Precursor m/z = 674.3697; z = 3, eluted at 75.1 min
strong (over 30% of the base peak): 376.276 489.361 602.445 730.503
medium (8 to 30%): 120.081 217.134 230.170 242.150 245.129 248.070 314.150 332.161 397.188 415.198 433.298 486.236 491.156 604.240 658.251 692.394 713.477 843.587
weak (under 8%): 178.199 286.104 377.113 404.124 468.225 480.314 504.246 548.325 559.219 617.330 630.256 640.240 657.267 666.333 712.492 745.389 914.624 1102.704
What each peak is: Imm-F at 120.081; int(PF-28) at 217.134; tag ion at 230.170; int(LQ) at 242.150; int(PF) at 245.129; b(2) at 248.070; int(PFS-18) at 314.150; int(PFS) at 332.161; y(1) at 376.276; b(3) at 377.113; int(C[+57.0215]EN) at 404.124; y(2) at 489.361; b(4) at 491.156; int(PFSTA) at 504.246; y(3) at 602.445; b(5) at 604.240; int(PFSTAL) at 617.330; b(6)-18 at 657.267; b(6)-17 at 658.251; y(4)-18 at 712.492; y(4)-17 at 713.477; y(4) at 730.503; y(5) at 843.587; y(6) at 914.624; y(8) at 1102.704
Proposed peptide: SC[+57.0215]ENLAPFSTALQLLK[+229.1629]
Probability: 0.99
Mods: carbamidomethylation on C2 and a TMT 6/10/11-plex tag on K16
Molecular formula: C87[13C]4H150N21[15N]O27S
Mass error: +0.3 ppm
Precursor neutral mass: 2020.087 Da
Order taken from the database: S1-C2, A6-F8, S9-T10

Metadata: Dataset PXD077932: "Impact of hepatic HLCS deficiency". Species sampled: Mus musculus. Sample details: run type: fraction series; material: liver; genotype: Hlcs floxed; time: 24 h fasted; tmt mix: eGFP-injected control and iCre-injected Hlcs liver knockout; fraction: 10. Digested with trypsin. The measurements used Orbitrap Fusion Lumos as the mass spectrometer and HCD for fragmentation.